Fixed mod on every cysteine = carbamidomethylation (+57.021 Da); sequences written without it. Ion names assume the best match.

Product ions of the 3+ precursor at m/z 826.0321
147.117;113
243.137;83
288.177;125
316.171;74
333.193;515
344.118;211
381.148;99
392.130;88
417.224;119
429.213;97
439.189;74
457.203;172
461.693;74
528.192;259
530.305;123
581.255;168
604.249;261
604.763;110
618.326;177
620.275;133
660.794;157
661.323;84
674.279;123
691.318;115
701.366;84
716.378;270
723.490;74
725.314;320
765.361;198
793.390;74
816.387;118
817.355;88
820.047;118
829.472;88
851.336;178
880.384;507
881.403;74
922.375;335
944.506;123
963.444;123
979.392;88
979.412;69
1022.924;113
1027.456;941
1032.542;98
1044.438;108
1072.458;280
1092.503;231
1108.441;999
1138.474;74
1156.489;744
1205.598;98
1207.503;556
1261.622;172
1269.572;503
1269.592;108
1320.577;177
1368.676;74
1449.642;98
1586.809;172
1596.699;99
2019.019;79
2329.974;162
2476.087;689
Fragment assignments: y2+ +WK (333.19); y5+ +EGV (618.33); y6+ +M[Oxidation] (765.36); y7+ +D (880.38); y8+ +F (1027.46); y9+ +E (1156.49); y10+ +L (1269.57); y11+ +V (1368.68); b4+ (381.15); b5+ +M[Oxidation] (528.19); b8+ +PPE (851.34); b9+ +A (922.38); b9++ (461.69); b10+ +G (979.39); b11+ +E (1108.44); b12+ +V (1207.50); b12++ (604.25); b13+ +L (1320.58); b13++ (660.79); b14+ +E (1449.64); b14++ (725.31); b15+ +F (1596.70); b19++ (1022.92); b20++ +V (1072.46); b21+ +W (2329.97); y2-NH3+ (316.17); y6-CH4SO+ (701.37); y7-CH4SO+ (816.39); y9-CH4SO+ (1092.50); y9-H2O+ (1138.47); b11-CH4SO+ (1044.44); precursor+ (2476.09); int PPEAGE (581.26)
Interpretation: DGAHM[Oxidation]PPEAGEVLEFDM[Oxidation]EGVWK
Estimated probability: 99%
PTMs: oxidation on M5 and oxidation on M17 | Formula: C108H158N26O37S2 | Theoretical neutral mass: 2475.0723 Da | Precursor error: +0.9 ppm | Share of listed intensity explained: 72% | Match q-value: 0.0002

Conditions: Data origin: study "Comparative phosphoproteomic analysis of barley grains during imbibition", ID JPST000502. The sample: organism: Hordeum vulgare; strain: Golden Promise; material: embryo; extract: phosphopeptide enrichment (HAMMOC, titania). The proteins underwent trypsin digestion. The data come from TripleTOF 5600.